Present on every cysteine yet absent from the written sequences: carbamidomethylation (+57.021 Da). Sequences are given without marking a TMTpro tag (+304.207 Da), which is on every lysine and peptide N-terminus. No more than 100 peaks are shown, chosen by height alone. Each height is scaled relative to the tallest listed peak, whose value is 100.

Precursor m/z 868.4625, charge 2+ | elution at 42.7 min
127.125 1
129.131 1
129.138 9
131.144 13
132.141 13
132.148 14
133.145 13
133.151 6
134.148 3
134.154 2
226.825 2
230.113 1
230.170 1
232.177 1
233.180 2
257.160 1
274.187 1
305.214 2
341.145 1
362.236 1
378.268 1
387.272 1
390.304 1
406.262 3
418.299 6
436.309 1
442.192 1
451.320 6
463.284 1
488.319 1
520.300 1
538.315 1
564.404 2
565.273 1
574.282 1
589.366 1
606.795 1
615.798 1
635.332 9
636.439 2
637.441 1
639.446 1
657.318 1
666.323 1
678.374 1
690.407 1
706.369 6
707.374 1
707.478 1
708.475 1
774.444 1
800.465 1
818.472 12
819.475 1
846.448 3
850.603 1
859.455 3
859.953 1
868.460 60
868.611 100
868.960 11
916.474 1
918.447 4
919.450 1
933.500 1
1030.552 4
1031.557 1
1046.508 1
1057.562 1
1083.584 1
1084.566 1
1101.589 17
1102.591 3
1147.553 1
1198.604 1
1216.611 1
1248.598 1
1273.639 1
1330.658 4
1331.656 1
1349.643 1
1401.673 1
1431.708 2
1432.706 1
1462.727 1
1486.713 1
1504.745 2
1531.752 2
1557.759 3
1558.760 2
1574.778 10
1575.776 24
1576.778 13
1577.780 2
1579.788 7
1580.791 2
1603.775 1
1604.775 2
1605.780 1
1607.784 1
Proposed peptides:
- TGGDAPDQTTTIVR [99%]
Mods: only the fixed ones; Molecular formula: C66[13C]7H123N19[15N]2O27; Calculated monoisotopic mass: 1734.9073 Da; Mass error: +1.8 ppm; Matched intensity: 53%; Backbone bonds with an ion: 12 of 13; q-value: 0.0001; Observed mass: 1734.910 Da; Stretches of unproven order: V13-R14
Ions assigned: 127.125 -> reporter ion, 129.131 -> reporter ion, 129.138 -> reporter ion, 131.144 -> reporter ion, 132.141 -> reporter ion, 132.148 -> reporter ion, 133.145 -> reporter ion, 133.151 -> reporter ion, 134.148 -> reporter ion, 134.154 -> reporter ion, 230.113 -> QT internal, 257.160 -> y2-17, 274.187 -> y2, 305.214 -> cleaved tag, 341.145 -> PDQ internal, 378.268 -> a1, 387.272 -> y3, 406.262 -> b1, 442.192 -> PDQT internal, 463.284 -> b2, 488.319 -> y4, 520.300 -> b3, 589.366 -> y5, 635.332 -> b4, 657.318 -> y13-17(2+), 678.374 -> a5, 690.407 -> y6, 706.369 -> b5, 707.374 -> b5 M+1, 800.465 -> y7-18, 818.472 -> y7, 819.475 -> y7 M+1, 859.455 -> precursor-18(2+), 859.953 -> precursor-18(2+) M+1, 868.460 -> precursor(2+), 868.960 -> precursor(2+) M+1, 916.474 -> y8-17, 918.447 -> b7, 919.450 -> b7 M+1, 933.500 -> y8, 1030.552 -> y9, 1031.557 -> y9 M+1, 1046.508 -> b8, 1083.584 -> y10-18, 1084.566 -> y10-17, 1101.589 -> y10, 1102.591 -> y10 M+1, 1147.553 -> b9, 1198.604 -> y11-18, 1216.611 -> y11, 1248.598 -> b10, 1273.639 -> y12, 1330.658 -> y13, 1331.656 -> y13 M+1, 1349.643 -> b11, 1462.727 -> b12

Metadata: enzyme=trypsin. The spectra were recorded on Orbitrap Fusion Lumos.